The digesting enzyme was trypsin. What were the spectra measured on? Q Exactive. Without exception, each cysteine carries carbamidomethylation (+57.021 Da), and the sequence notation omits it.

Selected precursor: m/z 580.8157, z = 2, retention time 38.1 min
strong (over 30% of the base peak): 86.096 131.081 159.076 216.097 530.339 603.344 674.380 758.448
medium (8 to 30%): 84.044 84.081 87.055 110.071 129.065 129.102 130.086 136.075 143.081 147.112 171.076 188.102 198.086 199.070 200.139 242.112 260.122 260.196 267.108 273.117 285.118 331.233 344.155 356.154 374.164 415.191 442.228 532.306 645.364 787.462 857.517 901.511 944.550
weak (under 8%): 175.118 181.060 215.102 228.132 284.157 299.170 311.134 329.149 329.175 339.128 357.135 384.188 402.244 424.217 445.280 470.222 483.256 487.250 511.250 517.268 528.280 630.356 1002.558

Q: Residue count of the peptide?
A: Number of residues: 12.

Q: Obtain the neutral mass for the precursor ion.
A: The expression (m/z − 1.00728) × 2 evaluates to 1159.617 Da.

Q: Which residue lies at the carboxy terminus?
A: K, lysine.

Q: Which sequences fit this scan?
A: SATNIAASNALK
Reliability: 0.99

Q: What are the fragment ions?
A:
- 84.081: imm(K-17)
- 86.096: imm(L/I)
- 87.055: imm(N)
- 129.102: y1-18
- 130.086: y1-17
- 131.081: a2
- 143.081: internal AA
- 147.112: y1
- 159.076: b2
- 188.102: internal TN-28
- 198.086: internal TN-18
- 200.139: internal NI-28
- 216.097: internal TN
- 228.132: internal NI
- 242.112: b3-18
- 260.122: b3
- 260.196: y2
- 273.117: internal ASN
- 299.170: internal NIA
- 331.233: y3
- 344.155: internal AASN
- 356.154: b4-18
- 357.135: b4-17
- 374.164: b4
- 445.280: y4
- 470.222: b5-17
- 487.250: b5
- 532.306: y5
- 603.344: y6
- 674.380: y7
- 787.462: y8
- 901.511: y9
- 1002.558: y10

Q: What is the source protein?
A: TLN (MEDL_3174, A0A8S3Q0V7), residues 794 to 805.